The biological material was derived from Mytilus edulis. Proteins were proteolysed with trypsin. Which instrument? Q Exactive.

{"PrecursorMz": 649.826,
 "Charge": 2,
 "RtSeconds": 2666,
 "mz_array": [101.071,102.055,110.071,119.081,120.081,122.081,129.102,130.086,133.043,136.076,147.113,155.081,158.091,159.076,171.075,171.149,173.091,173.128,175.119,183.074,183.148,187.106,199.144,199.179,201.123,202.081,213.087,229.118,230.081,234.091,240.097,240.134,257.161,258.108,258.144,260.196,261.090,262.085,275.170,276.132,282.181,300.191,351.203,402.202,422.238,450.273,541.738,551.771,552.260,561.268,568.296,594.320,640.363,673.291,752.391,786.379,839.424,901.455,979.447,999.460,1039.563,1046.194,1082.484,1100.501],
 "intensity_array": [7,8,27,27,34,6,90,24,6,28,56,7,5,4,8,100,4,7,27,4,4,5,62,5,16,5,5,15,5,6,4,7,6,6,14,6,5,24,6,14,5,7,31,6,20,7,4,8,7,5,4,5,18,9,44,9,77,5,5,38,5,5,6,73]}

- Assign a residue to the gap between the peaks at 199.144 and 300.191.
  That is a gap of 101.047, so it matches threonine (T) (residue mass 101.048).

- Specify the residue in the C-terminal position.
  Lysine, written K.

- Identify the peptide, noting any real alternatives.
  VVTC(+57.02)STGGSVGFK - high, 99%

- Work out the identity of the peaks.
  120.08: imm. F, 129.10: y1-H2O+, 130.09: y1-NH3+, 133.04: imm. C(cam), 147.11: y1+, 159.08: int. TG, 171.15: a2+, 173.13: int. VT-CO, 187.11: int. SV, 199.14: b2+, 201.12: int. VT, 202.08: int. GGS, 234.09: int. TC(+57.02)-CO, 262.09: int. TC(+57.02), 282.18: b3-H2O+, 300.19: b3+, 351.20: y3+, 450.27: y4+, 594.32: y6+, 752.39: y8+, 839.42: y9+, 999.46: y10+, 1082.48: y11-H2O+, 1100.50: y11+

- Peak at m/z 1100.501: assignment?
  The peak at m/z 1100.501 is y11+: the last 11 residues (TCSTGGSVGFK), charge 1+.

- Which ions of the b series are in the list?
  b2 and b3.